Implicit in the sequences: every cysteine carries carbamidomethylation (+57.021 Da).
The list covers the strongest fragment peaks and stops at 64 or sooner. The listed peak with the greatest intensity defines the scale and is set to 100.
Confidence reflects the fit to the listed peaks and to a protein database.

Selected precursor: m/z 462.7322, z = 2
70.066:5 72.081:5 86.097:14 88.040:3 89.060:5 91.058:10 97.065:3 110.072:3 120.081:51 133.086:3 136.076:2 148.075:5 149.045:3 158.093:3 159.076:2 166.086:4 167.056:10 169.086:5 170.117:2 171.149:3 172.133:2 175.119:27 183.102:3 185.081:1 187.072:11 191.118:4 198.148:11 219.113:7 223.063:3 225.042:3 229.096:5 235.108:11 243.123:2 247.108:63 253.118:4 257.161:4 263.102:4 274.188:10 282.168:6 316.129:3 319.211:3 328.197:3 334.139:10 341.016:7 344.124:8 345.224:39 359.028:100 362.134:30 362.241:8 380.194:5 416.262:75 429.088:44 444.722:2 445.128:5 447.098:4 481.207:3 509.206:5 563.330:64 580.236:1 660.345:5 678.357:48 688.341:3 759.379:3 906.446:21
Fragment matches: y1+ +R (175.119), y2+ +V (274.188), y3+ +A (345.224), y4+ +A (416.262), y5+ +F (563.330), y5++ (282.168), y6+ +D (678.357), b2+ +[Formyl]-FA (247.108), b3+ +D (362.134), b4+ +F (509.206), b5+ +A (580.236), y1-NH3+ (158.093), y2-NH3+ (257.161), y3-NH3+ (328.197), y6-H2O+ (660.345), b2-H2O+ (229.096), b3-H2O+ (344.124), a1+ (148.075), a2+ (219.113), a3+ (334.139), a4+ (481.207), AD-CO internal (159.076), AD internal (187.072), DF-CO internal (235.108), DF internal (263.102), imm. V (72.081), imm. D (88.040), imm. F (120.081)
Proposed peptides:
* [Formyl]-FADFAAVR	uncertain, 40%
Precursor neutral mass: 923.450 Da

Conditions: The sample is from Arabidopsis thaliana. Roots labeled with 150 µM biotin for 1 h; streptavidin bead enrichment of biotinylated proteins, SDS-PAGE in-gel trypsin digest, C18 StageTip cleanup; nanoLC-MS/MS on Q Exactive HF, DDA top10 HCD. The sample: strain: Col-0; material: root; treatment: biotin 150 µM, 1 h; extract: streptavidin pull-down of biotinylated proteins. The sample was digested using trypsin. The mass spectrometer used for acquisition was Q Exactive HF. Processing: isotope clusters collapsed and converted to charge 1; other peaks left as measured.